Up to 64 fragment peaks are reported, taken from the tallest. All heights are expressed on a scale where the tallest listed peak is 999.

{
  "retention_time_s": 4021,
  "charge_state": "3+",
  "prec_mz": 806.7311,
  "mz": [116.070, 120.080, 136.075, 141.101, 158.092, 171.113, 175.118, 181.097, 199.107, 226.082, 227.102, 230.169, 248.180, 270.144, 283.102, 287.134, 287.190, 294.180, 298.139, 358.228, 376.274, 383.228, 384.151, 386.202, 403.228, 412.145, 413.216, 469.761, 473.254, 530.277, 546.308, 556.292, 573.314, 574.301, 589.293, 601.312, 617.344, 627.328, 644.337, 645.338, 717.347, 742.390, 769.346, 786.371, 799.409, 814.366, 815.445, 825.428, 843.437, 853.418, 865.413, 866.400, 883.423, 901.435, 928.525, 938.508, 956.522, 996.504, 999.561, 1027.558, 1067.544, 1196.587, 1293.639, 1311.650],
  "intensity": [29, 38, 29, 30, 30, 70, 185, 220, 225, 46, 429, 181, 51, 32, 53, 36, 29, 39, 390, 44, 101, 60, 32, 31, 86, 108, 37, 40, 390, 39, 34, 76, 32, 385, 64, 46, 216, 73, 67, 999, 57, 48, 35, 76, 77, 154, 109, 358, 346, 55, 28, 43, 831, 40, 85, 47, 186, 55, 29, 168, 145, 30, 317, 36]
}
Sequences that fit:
1. (+229.16)-GADTAPTLAPEALPS(+79.97)QGEVER | 0.99
Molecular formula: C97[13C]4H166N26[15N]O39P | Calculated monoisotopic mass: 2417.1678 Da | Intensity explained: 85% | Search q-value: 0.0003 | From protein: Proline-, glutamic acid- and leucine-rich protein 1 (PELP1, Q8IZL8) | Location: 1019-1039 | Order not shown by the fragments: P10-S15, G17-E18, V19-E20
Ion assignments: {"175.118": "y1", "403.228": "y3", "589.293": "y5", "717.347": "y6", "287.190": "b1", "358.228": "b2", "473.254": "b3", "574.301": "b4", "645.338": "b5", "742.390": "b6", "843.437": "b7", "956.522": "b8", "1027.558": "b9", "158.092": "y1-NH3", "287.134": "y2-NH3", "386.202": "y3-NH3", "786.371": "y7-H3PO4", "883.423": "y8-H3PO4", "996.504": "y9-H3PO4", "1067.544": "y10-H3PO4", "1196.587": "y11-H3PO4", "1293.639": "y12-H3PO4", "556.292": "b4-H2O", "627.328": "b5-H2O", "825.428": "b7-H2O", "938.508": "b8-H2O", "546.308": "a4", "617.344": "a5", "815.445": "a7", "928.525": "a8", "999.561": "a9", "171.113": "int(PT-CO)", "181.097": "int(PT-H2O)", "199.107": "int(PT)", "227.102": "int(PE)", "270.144": "int(TAP)", "298.139": "int(APE)", "383.228": "int(APTL)", "230.169": "tag ion"}

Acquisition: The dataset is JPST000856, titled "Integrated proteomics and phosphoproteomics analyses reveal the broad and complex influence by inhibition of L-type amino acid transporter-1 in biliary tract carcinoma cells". The biological material was derived from Homo sapiens. Conditions of this sample: strain: KKU-213; material: biliary tract cancer cells; extract: IMAC phosphopeptide enrichment. The protein sample was treated with trypsin for digestion. Instrument for these spectra: Q Exactive.